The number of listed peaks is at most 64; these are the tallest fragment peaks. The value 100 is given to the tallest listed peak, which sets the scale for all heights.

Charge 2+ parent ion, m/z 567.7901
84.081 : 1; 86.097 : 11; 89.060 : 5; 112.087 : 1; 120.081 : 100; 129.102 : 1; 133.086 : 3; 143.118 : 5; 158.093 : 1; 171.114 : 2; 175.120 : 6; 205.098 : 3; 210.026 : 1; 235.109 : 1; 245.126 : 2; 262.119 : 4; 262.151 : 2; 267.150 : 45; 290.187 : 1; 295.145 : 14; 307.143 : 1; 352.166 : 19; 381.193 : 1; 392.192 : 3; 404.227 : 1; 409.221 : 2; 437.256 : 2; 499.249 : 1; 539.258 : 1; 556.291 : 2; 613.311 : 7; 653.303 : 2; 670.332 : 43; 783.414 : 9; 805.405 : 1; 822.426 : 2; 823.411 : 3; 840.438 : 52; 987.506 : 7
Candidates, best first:
1) FFGIGGFFSR	near certain
Modified residues: none
Molecular formula: C57H75N13O12
Explained intensity: 94%
Cleavages seen: 9 of 9
Source protein: J domain-containing protein (FUG_LOCUS392105, A0A2H3GL00)
Measured neutral mass: 1133.566 Da
Stretches of unproven order: none
Assigned peaks: immonium L/I at 86.097 | immonium R-NH3 at 112.087 | immonium F at 120.081 | int(GI-CO) at 143.118 | y1-NH3 at 158.093 | int(GI) at 171.114 | y1 at 175.120 | int(FG) at 205.098 | int(FS) at 235.109 | y2-NH3 at 245.126 | int(GGF) at 262.119 | y2 at 262.151 | a2 at 267.150 | b2 at 295.145 | b3 at 352.166 | y3-NH3 at 392.192 | y3 at 409.221 | y4-NH3 at 539.258 | y4 at 556.291 | y5 at 613.311 | y6-NH3 at 653.303 | y6 at 670.332 | y7 at 783.414 | y8-H2O at 822.426 | y8-NH3 at 823.411 | y8 at 840.438 | y9 at 987.506

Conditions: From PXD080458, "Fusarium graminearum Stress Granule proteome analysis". Organism(s): Fusarium graminearum. Recorded for this sample: extract: stress granule-enriched fraction. The digesting enzyme was trypsin. Source instrument: Q Exactive.